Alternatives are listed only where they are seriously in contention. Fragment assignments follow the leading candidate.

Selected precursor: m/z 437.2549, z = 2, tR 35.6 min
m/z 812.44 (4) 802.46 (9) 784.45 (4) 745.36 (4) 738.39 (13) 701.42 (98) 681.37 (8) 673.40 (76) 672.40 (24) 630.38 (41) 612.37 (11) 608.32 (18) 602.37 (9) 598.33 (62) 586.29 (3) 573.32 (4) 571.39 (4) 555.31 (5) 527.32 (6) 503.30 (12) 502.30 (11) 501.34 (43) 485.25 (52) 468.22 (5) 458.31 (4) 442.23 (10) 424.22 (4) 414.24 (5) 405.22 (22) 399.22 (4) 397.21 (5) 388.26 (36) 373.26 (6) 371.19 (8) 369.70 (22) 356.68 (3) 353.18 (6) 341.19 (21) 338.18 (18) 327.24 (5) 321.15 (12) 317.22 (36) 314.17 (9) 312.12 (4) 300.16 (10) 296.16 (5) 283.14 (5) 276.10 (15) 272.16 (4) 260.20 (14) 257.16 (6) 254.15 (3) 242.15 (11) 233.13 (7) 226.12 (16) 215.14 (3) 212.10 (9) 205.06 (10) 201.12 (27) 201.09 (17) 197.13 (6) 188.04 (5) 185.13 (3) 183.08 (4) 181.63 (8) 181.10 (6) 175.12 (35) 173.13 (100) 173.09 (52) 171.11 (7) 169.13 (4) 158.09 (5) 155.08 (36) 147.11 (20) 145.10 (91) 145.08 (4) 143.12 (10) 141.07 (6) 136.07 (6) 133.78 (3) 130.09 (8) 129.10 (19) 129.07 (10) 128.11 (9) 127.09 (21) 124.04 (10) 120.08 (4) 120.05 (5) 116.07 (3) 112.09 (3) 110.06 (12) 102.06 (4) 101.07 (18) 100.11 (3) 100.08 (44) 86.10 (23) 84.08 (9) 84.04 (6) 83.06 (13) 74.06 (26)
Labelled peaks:
701.42 → y7
145.10 → a2
173.09 → b2
501.34 → y5
630.38 → y6
317.22 → y3
388.26 → y4
155.08 → b2-H2O
74.06 → Imm-T
86.10 → Imm-L/I
147.11 → y1
129.10 → y1-H2O
226.12 → b3-H2O
260.20 → y2
612.37 → y6-H2O
242.15 → int LAG
84.08 → Imm-K-NH3
314.17 → int AEL
130.09 → y1-NH3
371.19 → int ELAG
84.04 → Imm-E-H2O
296.16 → int AEL-H2O
784.45 → y8-H2O
102.06 → Imm-E
Rank 1: ATAELAGLK
Est. probability: 99%
Formula: C38H68N10O13
Precursor mass error: -1.7 ppm
Share of listed intensity explained: 39%
Cleavages seen: 7 of 8
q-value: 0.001
Likely interfering peptide: TVAVEVVR, 2+, precursor 436.76. Ions: y1 175.12, b2 201.12, b3 272.16, y3 373.26, y4 502.30, y6 672.40

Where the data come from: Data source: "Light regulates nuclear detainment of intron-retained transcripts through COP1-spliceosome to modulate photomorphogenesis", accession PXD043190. Sample source (organism): Arabidopsis thaliana. Sample conditions: genotype: DCS3 overexpression (HA tag); treatment: immunoprecipitation bait DCS3 (HA tag). Digestion protease: trypsin. MS instrument: Orbitrap Fusion | fragmentation: HCD.